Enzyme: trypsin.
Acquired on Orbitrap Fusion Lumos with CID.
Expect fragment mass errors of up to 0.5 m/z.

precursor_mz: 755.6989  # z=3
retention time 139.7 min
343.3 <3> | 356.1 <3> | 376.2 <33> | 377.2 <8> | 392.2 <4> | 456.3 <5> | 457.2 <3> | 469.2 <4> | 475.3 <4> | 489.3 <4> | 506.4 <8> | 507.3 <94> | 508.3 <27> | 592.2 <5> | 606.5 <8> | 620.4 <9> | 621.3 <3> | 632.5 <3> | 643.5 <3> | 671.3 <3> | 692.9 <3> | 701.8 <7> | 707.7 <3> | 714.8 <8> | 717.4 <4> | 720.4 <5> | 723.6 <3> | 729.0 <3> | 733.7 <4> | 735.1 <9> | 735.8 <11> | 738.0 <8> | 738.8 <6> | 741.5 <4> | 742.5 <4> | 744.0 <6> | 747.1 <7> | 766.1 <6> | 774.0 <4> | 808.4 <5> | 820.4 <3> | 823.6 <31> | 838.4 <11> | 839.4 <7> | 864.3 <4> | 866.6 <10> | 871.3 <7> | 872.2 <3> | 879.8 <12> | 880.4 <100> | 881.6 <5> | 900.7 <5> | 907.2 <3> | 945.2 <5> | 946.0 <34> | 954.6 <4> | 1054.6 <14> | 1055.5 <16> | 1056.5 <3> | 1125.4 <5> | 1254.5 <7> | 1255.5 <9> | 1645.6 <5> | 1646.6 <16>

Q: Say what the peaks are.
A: y1 +K[+229.1629] = 376.2, y2 +M = 507.3, y3 +I = 620.4, y6^2+ +FED = 506.4, y8^2+ +AE = 606.5, y10^2+ +SE = 714.8, b9 = 838.4, b11 +SE = 1054.6, b12 +A = 1125.4, b13 +E = 1254.5, b16 +FED = 1645.6, b16^2+ = 823.6, b17^2+ +I = 879.8, y2-18 = 489.3, y4-18 = 717.4, b9-18 = 820.4, y1 13C = 377.2, y2 13C = 508.3, y3 13C = 621.3, b9 13C = 839.4

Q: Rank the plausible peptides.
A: DSGPPPSTVSEAEFEDIMK[+229.1629]
Confidence: secure, 99%
Could also be: none

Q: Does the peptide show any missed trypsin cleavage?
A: No site was missed.

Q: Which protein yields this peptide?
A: Cleavage and polyadenylation specificity factor subunit 7 (CPSF7, Q8N684), residues 324 to 342.

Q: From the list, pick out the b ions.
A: b9, b11, b12, b13, b16 and b17.

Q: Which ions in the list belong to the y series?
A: y1, y2, y3, y6, y8 and y10.